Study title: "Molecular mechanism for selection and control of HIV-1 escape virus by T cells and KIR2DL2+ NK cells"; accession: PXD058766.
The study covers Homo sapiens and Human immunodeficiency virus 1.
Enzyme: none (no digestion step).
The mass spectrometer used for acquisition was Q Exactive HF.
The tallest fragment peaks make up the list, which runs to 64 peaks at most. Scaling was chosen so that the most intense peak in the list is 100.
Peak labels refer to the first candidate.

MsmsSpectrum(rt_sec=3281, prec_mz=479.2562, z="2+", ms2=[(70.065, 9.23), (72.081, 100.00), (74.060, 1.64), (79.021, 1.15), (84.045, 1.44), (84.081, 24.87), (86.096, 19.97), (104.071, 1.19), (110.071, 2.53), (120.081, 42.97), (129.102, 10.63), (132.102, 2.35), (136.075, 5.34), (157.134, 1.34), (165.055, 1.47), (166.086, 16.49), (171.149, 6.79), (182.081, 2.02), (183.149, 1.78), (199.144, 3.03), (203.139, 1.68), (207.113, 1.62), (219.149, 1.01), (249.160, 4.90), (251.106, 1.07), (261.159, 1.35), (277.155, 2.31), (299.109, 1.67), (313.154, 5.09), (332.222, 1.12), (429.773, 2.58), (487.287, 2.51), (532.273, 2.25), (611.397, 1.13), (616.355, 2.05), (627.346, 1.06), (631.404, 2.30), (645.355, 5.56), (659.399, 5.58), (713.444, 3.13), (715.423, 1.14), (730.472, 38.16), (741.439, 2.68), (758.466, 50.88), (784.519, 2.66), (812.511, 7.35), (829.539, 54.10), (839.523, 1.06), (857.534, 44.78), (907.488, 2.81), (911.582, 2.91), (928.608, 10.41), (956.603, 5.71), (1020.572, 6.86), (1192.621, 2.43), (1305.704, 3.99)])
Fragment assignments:
84.081	immonium K-NH3
86.096	immonium L/I
120.081	immonium F
166.086	y1
313.154	y2
532.273	b6
627.346	b7-H2O
645.355	b7
Candidate peptides:
#1 SAKSSALFF | possible
Measured neutral mass: 956.498 Da